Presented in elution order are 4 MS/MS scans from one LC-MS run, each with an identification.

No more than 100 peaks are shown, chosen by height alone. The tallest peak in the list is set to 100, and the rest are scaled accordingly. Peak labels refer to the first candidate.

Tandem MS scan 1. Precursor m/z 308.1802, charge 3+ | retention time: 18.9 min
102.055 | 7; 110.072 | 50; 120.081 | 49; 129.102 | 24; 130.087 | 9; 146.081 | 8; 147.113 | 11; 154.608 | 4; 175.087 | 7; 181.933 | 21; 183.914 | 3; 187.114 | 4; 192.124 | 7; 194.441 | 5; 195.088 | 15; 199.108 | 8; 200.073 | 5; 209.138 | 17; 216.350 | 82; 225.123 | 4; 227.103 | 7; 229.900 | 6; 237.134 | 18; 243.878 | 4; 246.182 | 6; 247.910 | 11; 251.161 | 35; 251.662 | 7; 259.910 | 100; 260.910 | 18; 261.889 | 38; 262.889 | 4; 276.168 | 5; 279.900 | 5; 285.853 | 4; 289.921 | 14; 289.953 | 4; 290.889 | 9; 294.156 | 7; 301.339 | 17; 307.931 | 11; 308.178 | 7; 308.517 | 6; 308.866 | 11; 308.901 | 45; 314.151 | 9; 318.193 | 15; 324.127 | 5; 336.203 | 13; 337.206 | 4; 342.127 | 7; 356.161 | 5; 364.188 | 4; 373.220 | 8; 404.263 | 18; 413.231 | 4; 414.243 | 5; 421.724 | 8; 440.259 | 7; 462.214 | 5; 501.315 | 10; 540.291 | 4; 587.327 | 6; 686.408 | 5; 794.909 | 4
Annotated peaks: y(1) 147.11, y(2) 246.18, y(3)^2+ 192.12, y(4) 440.26, y(5) 587.33, y(6) 686.41, b(2) 237.13, b(3) 336.20, b(5) 540.29, y(1)-18 129.10, y(1)-17 130.09, b(3)-18 318.19, a(2) 209.14, parent^3+ 308.18, int. GHV 294.16, immonium H 110.07, immonium F 120.08, b(3) 13C 337.21
Leading candidate: HVVFGHVK
Reliability: confident

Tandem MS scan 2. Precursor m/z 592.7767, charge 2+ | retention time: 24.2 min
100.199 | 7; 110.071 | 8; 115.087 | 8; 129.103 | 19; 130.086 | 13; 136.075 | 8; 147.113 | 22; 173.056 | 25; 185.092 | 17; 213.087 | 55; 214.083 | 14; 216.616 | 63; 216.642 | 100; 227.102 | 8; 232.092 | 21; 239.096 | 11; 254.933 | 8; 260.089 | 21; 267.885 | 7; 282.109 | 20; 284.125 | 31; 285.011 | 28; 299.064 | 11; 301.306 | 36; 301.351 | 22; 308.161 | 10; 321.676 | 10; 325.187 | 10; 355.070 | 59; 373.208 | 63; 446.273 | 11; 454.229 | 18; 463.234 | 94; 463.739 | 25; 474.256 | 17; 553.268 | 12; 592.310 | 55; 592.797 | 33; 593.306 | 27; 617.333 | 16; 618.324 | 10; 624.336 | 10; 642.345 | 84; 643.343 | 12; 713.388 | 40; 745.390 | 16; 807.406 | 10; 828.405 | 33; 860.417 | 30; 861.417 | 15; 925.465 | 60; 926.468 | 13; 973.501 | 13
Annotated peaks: y(1) 147.11, y(3) 373.21, y(4) 474.26, y(6) 642.35, y(6)^2+ 321.68, y(7) 713.39, y(8) 828.41, y(9) 925.47, y(9)^2+ 463.23, b(2) 173.06, b(3) 260.09, y(1)-18 129.10, y(1)-17 130.09, y(6)-18 624.34, y(9)-18^2+ 454.23, a(3) 232.09, int. SP 185.09, int. PD 213.09, int. PE 227.10, int. PDA 284.13, y(9)^2+ 13C 463.74, y(6) 13C 643.34, y(9) 13C 926.47
Leading candidate: DGSPDAPATPEK
Reliability: confident

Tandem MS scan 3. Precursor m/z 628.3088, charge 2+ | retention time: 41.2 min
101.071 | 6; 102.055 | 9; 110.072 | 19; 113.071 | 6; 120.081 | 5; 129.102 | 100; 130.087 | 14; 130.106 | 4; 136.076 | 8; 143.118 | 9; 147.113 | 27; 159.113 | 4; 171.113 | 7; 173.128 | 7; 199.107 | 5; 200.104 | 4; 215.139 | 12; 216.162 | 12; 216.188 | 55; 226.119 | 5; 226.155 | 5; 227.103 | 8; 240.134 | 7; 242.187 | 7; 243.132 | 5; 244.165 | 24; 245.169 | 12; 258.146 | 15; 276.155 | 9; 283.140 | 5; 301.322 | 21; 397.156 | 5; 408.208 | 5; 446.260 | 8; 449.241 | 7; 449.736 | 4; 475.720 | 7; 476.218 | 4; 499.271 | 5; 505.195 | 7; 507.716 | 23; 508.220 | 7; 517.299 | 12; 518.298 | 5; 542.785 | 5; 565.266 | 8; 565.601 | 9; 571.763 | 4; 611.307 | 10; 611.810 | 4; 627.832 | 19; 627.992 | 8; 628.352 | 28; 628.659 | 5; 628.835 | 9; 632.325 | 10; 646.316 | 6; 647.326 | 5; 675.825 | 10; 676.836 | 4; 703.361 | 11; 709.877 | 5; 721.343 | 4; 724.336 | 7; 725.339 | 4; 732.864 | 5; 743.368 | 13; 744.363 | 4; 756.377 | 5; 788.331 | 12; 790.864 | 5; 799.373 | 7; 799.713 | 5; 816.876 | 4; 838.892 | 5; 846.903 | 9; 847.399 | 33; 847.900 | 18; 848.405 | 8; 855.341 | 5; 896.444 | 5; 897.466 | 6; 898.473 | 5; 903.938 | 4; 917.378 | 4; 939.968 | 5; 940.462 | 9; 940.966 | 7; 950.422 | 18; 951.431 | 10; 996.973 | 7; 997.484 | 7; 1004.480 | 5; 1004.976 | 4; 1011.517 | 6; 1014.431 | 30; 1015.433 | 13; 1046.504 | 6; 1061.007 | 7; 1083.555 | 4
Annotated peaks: y(1) 147.11, y(3) 397.16, y(6) 788.33, y(7) 917.38, y(8) 1014.43, y(8)^2+ 507.72, y(9)^2+ 571.76, b(2) 242.19, y(1)-18 129.10, y(1)-17 130.09, y(6)-64 724.34, y(8)-64 950.42, y(8)-64^2+ 475.72, immonium E 102.06, immonium Y 136.08, y(1)-18 13C 130.11, y(8)-64^2+ 13C 476.22, y(8)^2+ 13C 508.22, y(6)-64 13C 725.34, y(8)-64 13C 951.43, y(8) 13C 1015.43
Leading candidate: LKPEYDIM(+15.99)CK
Reliability: confident
Likely also present: IETQRDIHQRANDDLADAGLEK, 4+, precursor 627.82. Ions: b(2) 243.13, y(2) 276.16, y(4) 446.26, y(5) 517.30, y(6) 632.33, y(7) 703.36, b(6) 743.37, y(10) 1046.50

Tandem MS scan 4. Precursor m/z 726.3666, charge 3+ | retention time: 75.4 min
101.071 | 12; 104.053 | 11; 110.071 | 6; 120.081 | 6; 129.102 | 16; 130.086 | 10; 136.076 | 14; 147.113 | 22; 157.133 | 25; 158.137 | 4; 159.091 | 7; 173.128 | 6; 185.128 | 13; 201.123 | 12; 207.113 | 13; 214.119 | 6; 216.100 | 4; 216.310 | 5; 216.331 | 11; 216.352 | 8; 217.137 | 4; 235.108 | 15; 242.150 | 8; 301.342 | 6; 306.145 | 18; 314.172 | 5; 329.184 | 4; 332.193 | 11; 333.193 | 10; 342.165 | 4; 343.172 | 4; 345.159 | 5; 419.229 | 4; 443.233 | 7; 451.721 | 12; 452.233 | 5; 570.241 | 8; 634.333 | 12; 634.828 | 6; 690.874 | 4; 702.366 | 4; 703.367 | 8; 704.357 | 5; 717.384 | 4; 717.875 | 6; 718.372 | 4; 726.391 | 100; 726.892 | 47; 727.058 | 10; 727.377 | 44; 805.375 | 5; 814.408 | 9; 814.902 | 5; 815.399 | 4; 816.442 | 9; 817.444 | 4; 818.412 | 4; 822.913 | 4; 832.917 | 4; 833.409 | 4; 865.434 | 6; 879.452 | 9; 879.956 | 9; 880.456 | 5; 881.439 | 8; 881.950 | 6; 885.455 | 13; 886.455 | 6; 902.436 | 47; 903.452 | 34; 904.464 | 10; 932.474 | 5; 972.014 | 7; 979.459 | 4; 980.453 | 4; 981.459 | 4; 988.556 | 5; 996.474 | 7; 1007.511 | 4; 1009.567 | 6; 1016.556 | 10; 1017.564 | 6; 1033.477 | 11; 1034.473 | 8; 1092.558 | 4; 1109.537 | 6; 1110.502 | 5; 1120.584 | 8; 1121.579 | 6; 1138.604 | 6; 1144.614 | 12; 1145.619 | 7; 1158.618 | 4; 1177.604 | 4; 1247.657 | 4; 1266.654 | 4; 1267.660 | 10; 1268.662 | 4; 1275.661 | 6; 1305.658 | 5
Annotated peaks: y(1) 147.11, y(6) 805.38, y(7) 902.44, y(7)^2+ 451.72, y(8) 1033.48, b(3)^2+ 201.12, b(6) 703.37, b(7) 816.44, b(8)^2+ 452.23, b(9) 1016.56, b(10) 1144.61, b(11) 1275.66, b(15)^2+ 865.43, y(1)-18 129.10, y(1)-17 130.09, y(3)-17^2+ 216.10, b(6)-18^2+ 343.17, b(8)-18 885.46, b(8)-18^2+ 443.23, a(2) 217.14, a(9) 988.56, a(11) 1247.66, int. QSL 329.18, immonium Q 101.07, immonium M 104.05, immonium W 159.09, b(7) 13C 817.44, b(8)-18 13C 886.46, b(9) 13C 1017.56, y(8) 13C 1034.47, b(10) 13C 1145.62
Leading candidate: MIRSQSLSLQMPTQQDWK
Reliability: confident

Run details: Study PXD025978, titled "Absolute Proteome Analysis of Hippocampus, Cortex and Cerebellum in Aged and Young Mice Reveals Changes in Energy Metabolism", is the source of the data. Species sampled: Mus musculus. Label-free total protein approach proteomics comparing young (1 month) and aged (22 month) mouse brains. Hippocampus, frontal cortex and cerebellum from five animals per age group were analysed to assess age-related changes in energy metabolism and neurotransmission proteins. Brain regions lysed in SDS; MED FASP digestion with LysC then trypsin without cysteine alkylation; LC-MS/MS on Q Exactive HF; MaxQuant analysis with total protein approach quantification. Sample details: strain: C57BL/10J; extract: SDS lysate, MED FASP LysC and trypsin digest. The peptides result from digestion with trypsin. The mass spectrometer used was Q Exactive HF, with HCD as the fragmentation method.